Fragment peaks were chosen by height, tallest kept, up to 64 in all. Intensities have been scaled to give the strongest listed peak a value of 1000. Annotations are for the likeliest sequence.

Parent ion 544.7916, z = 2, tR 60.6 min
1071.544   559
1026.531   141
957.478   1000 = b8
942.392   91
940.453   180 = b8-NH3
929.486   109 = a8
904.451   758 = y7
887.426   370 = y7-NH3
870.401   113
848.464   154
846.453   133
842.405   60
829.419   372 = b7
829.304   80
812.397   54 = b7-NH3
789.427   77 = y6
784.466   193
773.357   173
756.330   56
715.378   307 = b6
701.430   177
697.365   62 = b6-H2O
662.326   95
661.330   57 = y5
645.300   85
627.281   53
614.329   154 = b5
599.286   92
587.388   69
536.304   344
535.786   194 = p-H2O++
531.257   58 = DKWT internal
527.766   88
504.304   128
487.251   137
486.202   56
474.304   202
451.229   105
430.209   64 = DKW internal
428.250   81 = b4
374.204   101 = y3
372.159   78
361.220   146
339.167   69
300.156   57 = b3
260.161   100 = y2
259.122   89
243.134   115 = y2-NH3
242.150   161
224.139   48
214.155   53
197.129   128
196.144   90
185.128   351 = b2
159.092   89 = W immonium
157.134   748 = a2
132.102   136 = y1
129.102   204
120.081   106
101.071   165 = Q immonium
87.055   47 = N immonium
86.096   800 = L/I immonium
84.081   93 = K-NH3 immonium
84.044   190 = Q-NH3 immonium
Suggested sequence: ALDKWTNQL - confident, 99%
Formula: C49H77N13O15 | Calculated monoisotopic mass: 1087.5662 Da | Precursor mass error: +2.2 ppm | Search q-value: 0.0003 | Protein match: COP9 signalosome complex subunit 2 (COPS2, P61201) | Location: 423-431 | Taxon: Homo sapiens | Order not shown by the fragments: A1-L2
Likely also present: QLM[Oxidation]NLIRSV (2+), giving 242.150 = b2, 361.220 = y3, 474.304 = y4, 587.388 = y5, 701.430 = y6, 848.464 = y7

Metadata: Organism(s): Homo sapiens. The sample: run type: fraction series; strain: SK-N-MC expressing HLA-A*02:01; material: cells; health: Ewing sarcoma; treatment: untreated; extract: HLA class I peptides (bb7.2 immunoprecipitation); fraction: 10. Take into account that no protease digestion was applied to these peptides. Spectra from Orbitrap Fusion.